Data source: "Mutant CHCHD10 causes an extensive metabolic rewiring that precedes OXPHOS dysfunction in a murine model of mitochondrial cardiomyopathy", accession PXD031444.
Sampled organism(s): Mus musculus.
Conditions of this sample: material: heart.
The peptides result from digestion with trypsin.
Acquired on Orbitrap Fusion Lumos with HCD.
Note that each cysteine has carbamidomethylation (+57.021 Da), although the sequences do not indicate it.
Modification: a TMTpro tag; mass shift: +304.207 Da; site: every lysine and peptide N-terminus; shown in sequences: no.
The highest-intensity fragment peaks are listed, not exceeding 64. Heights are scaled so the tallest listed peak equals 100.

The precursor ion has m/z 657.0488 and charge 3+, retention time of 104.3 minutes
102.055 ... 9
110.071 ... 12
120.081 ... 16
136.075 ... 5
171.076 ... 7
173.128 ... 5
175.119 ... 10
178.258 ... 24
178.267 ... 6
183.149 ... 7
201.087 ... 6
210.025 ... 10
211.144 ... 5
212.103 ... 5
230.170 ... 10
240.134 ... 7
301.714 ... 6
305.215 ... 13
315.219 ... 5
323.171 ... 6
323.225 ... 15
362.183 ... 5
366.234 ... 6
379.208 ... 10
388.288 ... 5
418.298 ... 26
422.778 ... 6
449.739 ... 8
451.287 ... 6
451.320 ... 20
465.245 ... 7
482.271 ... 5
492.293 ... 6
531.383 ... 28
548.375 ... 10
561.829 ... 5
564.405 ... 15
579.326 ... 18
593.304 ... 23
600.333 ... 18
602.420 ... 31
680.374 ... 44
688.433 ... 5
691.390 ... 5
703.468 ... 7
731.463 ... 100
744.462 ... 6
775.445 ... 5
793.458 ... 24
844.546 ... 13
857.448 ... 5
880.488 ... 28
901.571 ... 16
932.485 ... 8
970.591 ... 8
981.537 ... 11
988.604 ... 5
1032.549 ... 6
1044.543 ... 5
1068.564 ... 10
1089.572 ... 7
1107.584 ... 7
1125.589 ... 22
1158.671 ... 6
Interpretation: LIAELGSTSITSLGFR
Probability: 99%
Could also be: nothing close
Precursor error: +1.5 ppm; Bond coverage: 14 of 15; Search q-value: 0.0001; Taxon: Mus musculus
Fragment annotation:
175.119: y1
379.208: y3
492.293: y4
579.326: y5
680.374: y6
793.458: y7
880.488: y8
981.537: y9
1068.564: y10
1125.589: y11
418.298: b1
531.383: b2
602.420: b3
731.463: b4
844.546: b5
901.571: b6
988.604: b7
362.183: y3-NH3
775.445: y7-H2O
482.271: y9-H2O(2+)
1107.584: y11-H2O
970.591: b7-H2O
1158.671: b9-H2O
703.468: a4
201.087: int. AE
102.055: E immonium
120.081: F immonium
305.215: intact tag